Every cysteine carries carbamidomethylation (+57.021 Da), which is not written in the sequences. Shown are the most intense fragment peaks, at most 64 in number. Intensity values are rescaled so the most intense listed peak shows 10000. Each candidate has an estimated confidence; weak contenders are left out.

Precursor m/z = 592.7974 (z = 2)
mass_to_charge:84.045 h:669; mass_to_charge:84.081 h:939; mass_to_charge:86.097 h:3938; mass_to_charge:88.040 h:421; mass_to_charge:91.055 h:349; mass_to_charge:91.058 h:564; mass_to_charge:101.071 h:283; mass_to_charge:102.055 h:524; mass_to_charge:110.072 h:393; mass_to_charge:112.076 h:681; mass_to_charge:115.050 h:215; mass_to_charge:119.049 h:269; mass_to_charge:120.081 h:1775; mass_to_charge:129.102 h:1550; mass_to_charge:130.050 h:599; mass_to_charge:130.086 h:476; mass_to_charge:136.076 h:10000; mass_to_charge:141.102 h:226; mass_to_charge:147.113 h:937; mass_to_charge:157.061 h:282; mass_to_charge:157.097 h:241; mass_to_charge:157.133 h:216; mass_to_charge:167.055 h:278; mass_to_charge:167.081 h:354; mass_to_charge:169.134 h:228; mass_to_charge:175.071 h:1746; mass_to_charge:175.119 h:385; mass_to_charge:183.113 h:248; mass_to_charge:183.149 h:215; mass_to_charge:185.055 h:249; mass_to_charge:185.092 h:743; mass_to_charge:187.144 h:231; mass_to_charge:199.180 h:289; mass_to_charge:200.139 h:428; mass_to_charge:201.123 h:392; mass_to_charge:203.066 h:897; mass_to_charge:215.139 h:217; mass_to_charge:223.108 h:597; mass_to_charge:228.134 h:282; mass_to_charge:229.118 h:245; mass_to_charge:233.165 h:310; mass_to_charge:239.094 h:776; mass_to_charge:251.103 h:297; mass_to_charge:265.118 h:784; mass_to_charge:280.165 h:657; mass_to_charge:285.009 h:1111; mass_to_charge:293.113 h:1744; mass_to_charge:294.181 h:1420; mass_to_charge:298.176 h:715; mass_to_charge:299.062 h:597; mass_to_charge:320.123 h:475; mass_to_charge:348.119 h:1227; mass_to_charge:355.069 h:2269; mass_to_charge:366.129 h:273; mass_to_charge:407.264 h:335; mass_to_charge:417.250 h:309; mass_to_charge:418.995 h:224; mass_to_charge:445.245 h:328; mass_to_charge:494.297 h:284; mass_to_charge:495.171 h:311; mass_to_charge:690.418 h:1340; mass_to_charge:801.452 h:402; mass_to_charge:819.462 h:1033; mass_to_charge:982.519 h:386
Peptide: DSYEVPSIFK - very high
Modifications: none
Intensity explained: 75%
Bonds covered: 7 of 9
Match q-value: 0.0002
Measured neutral mass: 1183.580 Da
Residues the ladder does not order: D1-S2, V5-P6
Fragment matches:
mass_to_charge:84.045 h:669 label:imm(E-H2O); mass_to_charge:84.081 h:939 label:imm(K-NH3); mass_to_charge:86.097 h:3938 label:imm(L/I); mass_to_charge:88.040 h:421 label:a1; mass_to_charge:91.055 h:349 label:n/a; mass_to_charge:91.058 h:564 label:n/a; mass_to_charge:101.071 h:283 label:n/a; mass_to_charge:102.055 h:524 label:imm(E); mass_to_charge:110.072 h:393 label:n/a; mass_to_charge:112.076 h:681 label:n/a; mass_to_charge:115.050 h:215 label:n/a; mass_to_charge:119.049 h:269 label:n/a; mass_to_charge:120.081 h:1775 label:imm(F); mass_to_charge:129.102 h:1550 label:y1-H2O; mass_to_charge:130.050 h:599 label:n/a; mass_to_charge:130.086 h:476 label:y1-NH3; mass_to_charge:136.076 h:10000 label:imm(Y); mass_to_charge:141.102 h:226 label:n/a; mass_to_charge:147.113 h:937 label:y1; mass_to_charge:157.061 h:282 label:n/a; mass_to_charge:157.097 h:241 label:int(PS-CO); mass_to_charge:157.133 h:216 label:n/a; mass_to_charge:167.055 h:278 label:n/a; mass_to_charge:167.081 h:354 label:int(PS-H2O); mass_to_charge:169.134 h:228 label:n/a; mass_to_charge:175.071 h:1746 label:a2; mass_to_charge:175.119 h:385 label:n/a; mass_to_charge:183.113 h:248 label:int(SI-H2O); mass_to_charge:183.149 h:215 label:n/a; mass_to_charge:185.055 h:249 label:b2-H2O; mass_to_charge:185.092 h:743 label:int(PS); mass_to_charge:187.144 h:231 label:n/a; mass_to_charge:199.180 h:289 label:n/a; mass_to_charge:200.139 h:428 label:n/a; mass_to_charge:201.123 h:392 label:int(SI); mass_to_charge:203.066 h:897 label:b2; mass_to_charge:215.139 h:217 label:n/a; mass_to_charge:223.108 h:597 label:int(SY-CO); mass_to_charge:228.134 h:282 label:n/a; mass_to_charge:229.118 h:245 label:int(EV); mass_to_charge:233.165 h:310 label:n/a; mass_to_charge:239.094 h:776 label:n/a; mass_to_charge:251.103 h:297 label:int(SY); mass_to_charge:265.118 h:784 label:int(YE-CO); mass_to_charge:280.165 h:657 label:int(PSI-H2O); mass_to_charge:285.009 h:1111 label:n/a; mass_to_charge:293.113 h:1744 label:int(YE); mass_to_charge:294.181 h:1420 label:y2; mass_to_charge:298.176 h:715 label:int(PSI); mass_to_charge:299.062 h:597 label:n/a; mass_to_charge:320.123 h:475 label:n/a; mass_to_charge:348.119 h:1227 label:b3-H2O; mass_to_charge:355.069 h:2269 label:n/a; mass_to_charge:366.129 h:273 label:b3; mass_to_charge:407.264 h:335 label:y3; mass_to_charge:417.250 h:309 label:n/a; mass_to_charge:418.995 h:224 label:n/a; mass_to_charge:445.245 h:328 label:int(PSIF); mass_to_charge:494.297 h:284 label:y4; mass_to_charge:495.171 h:311 label:b4; mass_to_charge:690.418 h:1340 label:y6; mass_to_charge:801.452 h:402 label:y7-H2O; mass_to_charge:819.462 h:1033 label:y7; mass_to_charge:982.519 h:386 label:y8

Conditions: The sample was taken from Roseburia intestinalis L1-82. Sample details: strain: L1-82; genome: PRJNA30005; medium: YCFA with 0.5% acetylated galactoglucomannan; time: mid-exponential phase. The enzyme used for digestion was trypsin. Acquired on Q Exactive with HCD.